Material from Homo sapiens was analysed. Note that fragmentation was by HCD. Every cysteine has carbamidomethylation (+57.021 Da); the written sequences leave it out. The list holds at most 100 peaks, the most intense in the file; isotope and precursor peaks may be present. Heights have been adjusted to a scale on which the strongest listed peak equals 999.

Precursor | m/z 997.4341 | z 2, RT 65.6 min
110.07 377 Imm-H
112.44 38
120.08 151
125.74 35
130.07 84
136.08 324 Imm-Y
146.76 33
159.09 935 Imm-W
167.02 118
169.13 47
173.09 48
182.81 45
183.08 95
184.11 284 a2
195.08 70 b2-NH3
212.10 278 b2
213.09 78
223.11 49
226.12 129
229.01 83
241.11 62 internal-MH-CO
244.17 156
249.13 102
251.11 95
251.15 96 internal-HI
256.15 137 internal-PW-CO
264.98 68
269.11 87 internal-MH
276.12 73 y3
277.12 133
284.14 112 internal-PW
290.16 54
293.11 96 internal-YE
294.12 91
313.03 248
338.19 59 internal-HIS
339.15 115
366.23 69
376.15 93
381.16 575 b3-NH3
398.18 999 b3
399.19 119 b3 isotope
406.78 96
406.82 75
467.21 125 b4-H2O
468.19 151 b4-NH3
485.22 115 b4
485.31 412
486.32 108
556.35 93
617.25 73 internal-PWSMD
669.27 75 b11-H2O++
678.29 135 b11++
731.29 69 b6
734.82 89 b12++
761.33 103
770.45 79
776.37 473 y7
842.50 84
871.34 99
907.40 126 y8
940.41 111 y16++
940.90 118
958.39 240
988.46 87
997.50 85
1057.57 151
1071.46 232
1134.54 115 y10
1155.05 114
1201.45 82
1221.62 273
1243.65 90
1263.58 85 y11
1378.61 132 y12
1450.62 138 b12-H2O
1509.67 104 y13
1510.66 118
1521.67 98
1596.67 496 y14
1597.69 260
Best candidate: NPWSMDENLMHISYEAG
How sure: 99%
Next best: n/a
PTMs: none; Elemental formula: C86H124N22O29S2; Monoisotopic mass: 1992.8346 Da; Share of listed intensity explained: 58%; Taxon: Homo sapiens